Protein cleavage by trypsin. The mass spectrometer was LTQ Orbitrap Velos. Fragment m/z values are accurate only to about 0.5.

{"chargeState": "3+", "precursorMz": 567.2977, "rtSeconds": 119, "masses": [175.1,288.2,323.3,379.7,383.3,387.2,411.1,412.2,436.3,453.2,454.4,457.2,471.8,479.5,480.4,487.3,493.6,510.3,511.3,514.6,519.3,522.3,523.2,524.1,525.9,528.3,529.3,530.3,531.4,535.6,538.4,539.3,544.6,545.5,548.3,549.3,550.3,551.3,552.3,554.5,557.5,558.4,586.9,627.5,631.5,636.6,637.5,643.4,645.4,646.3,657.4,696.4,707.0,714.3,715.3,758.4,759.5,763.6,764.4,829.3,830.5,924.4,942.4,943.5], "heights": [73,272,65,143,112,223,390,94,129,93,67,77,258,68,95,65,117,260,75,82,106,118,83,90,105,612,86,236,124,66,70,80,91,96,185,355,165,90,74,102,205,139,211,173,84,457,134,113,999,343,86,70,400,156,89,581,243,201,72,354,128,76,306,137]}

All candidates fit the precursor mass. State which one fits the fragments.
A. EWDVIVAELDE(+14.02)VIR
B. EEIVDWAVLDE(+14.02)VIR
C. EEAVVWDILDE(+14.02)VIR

C, that is, EEAVVWDILDE(+14.02)VIR. The number of matched b and y ions is 12 for A, 10 for B and 16 for C.

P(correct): 85%
Assignments:
175.1,y1
288.2,y2
323.3,y5^2
379.7,y6^2
387.2,y3
411.1,b4-18
412.2,b4-18 13C
436.3,y7^2
471.8,b8^2
510.3,b5-18
511.3,b5-18 13C
519.3,b9-18^2
528.3,b9^2 or b5
530.3,y4
586.9,y9^2
636.6,y10^2
645.4,y5
646.3,y5 13C
657.4,b11^2
696.4,b6-18
707.0,b12^2
714.3,b6
715.3,b6 13C
758.4,y6
759.5,y6 13C
763.6,b13^2
829.3,b7
830.5,b7 13C
924.4,b8-18
942.4,b8
943.5,b8 13C